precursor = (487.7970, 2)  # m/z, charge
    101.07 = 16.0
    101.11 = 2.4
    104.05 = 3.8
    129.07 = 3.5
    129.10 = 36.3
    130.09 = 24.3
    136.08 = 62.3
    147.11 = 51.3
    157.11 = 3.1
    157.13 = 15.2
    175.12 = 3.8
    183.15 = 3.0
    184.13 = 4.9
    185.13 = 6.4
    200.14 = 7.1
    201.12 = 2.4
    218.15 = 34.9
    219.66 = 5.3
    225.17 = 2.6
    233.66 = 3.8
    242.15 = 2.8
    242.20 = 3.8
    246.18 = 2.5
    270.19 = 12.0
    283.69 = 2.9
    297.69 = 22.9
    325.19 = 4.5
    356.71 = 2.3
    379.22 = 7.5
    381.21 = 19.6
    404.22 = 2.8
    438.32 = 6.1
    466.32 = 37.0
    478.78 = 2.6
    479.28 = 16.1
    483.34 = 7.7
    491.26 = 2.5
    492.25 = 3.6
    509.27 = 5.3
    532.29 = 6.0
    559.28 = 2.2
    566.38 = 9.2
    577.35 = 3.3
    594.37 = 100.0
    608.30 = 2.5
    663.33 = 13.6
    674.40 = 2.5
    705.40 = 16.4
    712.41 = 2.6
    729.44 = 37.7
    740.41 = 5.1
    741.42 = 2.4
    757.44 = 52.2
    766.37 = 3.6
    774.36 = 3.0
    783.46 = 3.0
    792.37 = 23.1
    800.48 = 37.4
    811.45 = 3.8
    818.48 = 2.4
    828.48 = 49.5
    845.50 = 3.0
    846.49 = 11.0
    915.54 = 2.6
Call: RIPVQYAK - secure, 99%
Mass error: +8.8 ppm
Share of listed intensity explained: 82%
Bonds covered: 6 of 7
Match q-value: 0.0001
Residues whose order the peaks leave open: P3-V4
Interpreted peaks: {"immonium Q": 101.07, "immonium K": 101.11, "y1-18": 129.10, "y1-17": 130.09, "immonium Y": 136.08, "y1": 147.11, "y2-18": 200.14, "y2-17": 201.12, "y2": 218.15, "b4^2": 233.66, "a2": 242.20, "b2": 270.19, "b5^2": 297.69, "internal-PVQ": 325.19, "b6^2": 379.22, "y3": 381.21, "a4": 438.32, "b4": 466.32, "precursor-18^2": 478.78, "precursor-17^2": 479.28, "y4-18": 491.26, "y4-17": 492.25, "y4": 509.27, "a5": 566.38, "b5-17": 577.35, "b5": 594.37, "y6": 705.40, "a6": 729.44, "b6-17": 740.41, "b6": 757.44, "a7": 800.48, "b7-17": 811.45, "y7": 818.48, "b7": 828.48}

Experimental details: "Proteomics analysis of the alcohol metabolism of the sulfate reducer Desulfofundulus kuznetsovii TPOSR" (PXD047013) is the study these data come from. Species: Desulfofundulus sp. TPOSR. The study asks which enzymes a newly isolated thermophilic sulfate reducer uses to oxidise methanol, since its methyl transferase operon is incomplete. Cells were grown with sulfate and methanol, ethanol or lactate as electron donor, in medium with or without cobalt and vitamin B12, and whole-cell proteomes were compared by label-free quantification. The sample: strain: TPOSR (DSM 110707); genome: GCF_011393055.1; material: cells; treatment: lactate (20 mM) as electron donor; time: mid-exponential phase. The digesting enzyme was trypsin. Precursors were fragmented using HCD; instrument: Orbitrap Exploris 480.